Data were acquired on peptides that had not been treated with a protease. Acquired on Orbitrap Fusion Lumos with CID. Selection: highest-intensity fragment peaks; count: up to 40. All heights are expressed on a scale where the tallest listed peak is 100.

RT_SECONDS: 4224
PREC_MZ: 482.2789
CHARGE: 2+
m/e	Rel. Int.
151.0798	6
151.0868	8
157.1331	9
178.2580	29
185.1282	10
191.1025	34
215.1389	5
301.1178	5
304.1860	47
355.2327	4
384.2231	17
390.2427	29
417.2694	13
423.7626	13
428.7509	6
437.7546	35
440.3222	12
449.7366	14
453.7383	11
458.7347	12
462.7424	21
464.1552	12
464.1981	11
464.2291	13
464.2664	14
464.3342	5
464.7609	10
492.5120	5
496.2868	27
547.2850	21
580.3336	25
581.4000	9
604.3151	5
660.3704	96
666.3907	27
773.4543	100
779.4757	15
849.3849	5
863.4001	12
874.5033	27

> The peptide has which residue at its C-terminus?
Alanine [A].

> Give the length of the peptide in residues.
Number of residues: 9.

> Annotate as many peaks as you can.
191.1025 (y2 +TA); 304.1860 (y3 +I); 417.2694 (y4 +L); 580.3336 (y5 +Y); 185.1282 (b2 +AL); 384.2231 (b4 +AQ); 547.2850 (b5 +Y); 660.3704 (b6 +L); 773.4543 (b7 +I); 874.5033 (b8 +T); 157.1331 (a2); 215.1389 (int. IT)

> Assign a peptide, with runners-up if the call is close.
ALAQYLITA (confidence 99%)
Further peaks fit a co-eluting peptide: ALLGILQHV [z=2] - 355.2327 (b4); 496.2868 (y4); 581.4000 (b6); 666.3907 (y6); 779.4757 (y7)